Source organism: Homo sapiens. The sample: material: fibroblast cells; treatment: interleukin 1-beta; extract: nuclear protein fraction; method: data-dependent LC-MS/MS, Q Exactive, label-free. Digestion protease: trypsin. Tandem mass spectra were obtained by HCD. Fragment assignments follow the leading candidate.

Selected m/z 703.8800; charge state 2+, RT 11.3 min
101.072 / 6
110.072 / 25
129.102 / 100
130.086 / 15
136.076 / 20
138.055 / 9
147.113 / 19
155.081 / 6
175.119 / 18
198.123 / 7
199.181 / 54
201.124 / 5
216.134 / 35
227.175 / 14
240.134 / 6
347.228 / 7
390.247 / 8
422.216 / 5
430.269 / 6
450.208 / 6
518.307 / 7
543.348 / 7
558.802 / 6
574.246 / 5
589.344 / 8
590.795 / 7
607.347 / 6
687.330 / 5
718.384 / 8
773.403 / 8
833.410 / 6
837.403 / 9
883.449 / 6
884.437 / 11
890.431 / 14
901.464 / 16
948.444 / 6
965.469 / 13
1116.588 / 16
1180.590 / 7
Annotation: 101.072: imm. Q; 129.102: y1-18; 130.086: y1-17; 147.113: y1; 199.181: a2; 227.175: b2; 347.228: y3; 430.269: y4-64; 543.348: y5-64; 558.802: y10-64(2+); 589.344: y5-18; 590.795: y10(2+); 607.347: y5; 773.403: y7-64; 837.403: y7; 901.464: y8-64; 948.444: y8-17; 965.469: y8; 1116.588: y10-64; 1180.590: y10
Sequences that fit:
1. IISKQDDLM(ox)TVK, 99%
PTMs: oxidation on M9 | Monoisotopic mass: 1405.7487 Da | Error: -2.3 ppm | Intensity explained: 61% | Backbone bonds with an ion: 6 of 11 | Order taken from the database: S3-K4, L8-M9, T10-V11